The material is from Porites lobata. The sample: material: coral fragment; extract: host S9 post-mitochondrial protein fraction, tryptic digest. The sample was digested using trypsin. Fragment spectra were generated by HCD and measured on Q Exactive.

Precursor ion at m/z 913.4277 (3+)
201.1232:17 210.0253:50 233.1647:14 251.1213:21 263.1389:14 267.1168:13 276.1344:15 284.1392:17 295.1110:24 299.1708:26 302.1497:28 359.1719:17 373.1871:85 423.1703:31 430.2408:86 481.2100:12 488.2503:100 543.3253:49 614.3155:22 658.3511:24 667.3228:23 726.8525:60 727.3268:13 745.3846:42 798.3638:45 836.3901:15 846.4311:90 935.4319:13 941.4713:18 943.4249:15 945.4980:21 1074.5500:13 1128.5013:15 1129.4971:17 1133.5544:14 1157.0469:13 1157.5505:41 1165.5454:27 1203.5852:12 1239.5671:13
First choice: NALSEVLEQYGSDEEEVTSDLPASR, 0.90
Mods: none
Elemental formula: C114H180N30O48
Theoretical neutral mass: 2737.2566 Da
Mass error: +1.7 ppm
Share of listed intensity explained: 32%
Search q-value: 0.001
Protein: Transcriptional activator protein Pur-alpha (PLOB_00009117, A0ABN8QPB9)
Position in protein: 172-196
Protein's organism: Porites lobata
Explained peaks:
y4 430.2408
y5 +L 543.3253
y6 +D 658.3511
y7 +S 745.3846
y8 +T 846.4311
y9 +V 945.4980
y10 +E 1074.5500
y11 +E 1203.5852
b3 +NAL 299.1708
b6 +SEV 614.3155